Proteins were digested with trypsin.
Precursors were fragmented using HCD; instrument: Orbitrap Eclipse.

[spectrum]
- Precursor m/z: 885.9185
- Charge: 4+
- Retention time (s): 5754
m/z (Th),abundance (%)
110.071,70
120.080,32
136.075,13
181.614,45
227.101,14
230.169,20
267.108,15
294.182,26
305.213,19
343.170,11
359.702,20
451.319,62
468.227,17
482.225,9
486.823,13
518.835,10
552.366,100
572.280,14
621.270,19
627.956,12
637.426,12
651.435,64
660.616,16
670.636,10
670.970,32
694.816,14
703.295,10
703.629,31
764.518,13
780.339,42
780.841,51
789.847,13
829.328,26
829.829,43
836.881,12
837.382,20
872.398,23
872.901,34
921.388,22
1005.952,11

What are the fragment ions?
y1 +K(+304.21) (451.32), y2 +T (552.37), y3 +V (651.44), y4 +I (764.52), b3^2+ +(+304.21)-RGS(+79.97) (343.17), b5^2+ +MF (482.23), b7^2+ +YD (621.27), b11^2+ (829.33), b13^2+ +LA (921.39), b15^3+ +HE (703.30), b3-98^2+ (294.18), b4-98^2+ (359.70), b7-98^2+ (572.28), b11-98^2+ (780.34), b12-98^2+ (836.88), b13-98^2+ (872.40), internal HE (267.11), immonium H (110.07), immonium F (120.08), immonium Y (136.08), tag ion (305.21), b11-98^2+ isotope (780.84), b11^2+ isotope (829.83), b12-98^2+ isotope (837.38), b13-98^2+ isotope (872.90)

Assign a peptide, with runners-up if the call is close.
(+304.21)-RGS(+79.97)MFYDEDGDLAHEFYEETIVTK(+304.21)
Posterior probability: 99%

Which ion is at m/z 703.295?
The ion observed at m/z 703.295 is b15^3+. It represents the first 15 residues (RGSMFYDEDGDLAHE), charge 3+.

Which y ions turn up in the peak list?
y1, y2, y3 and y4.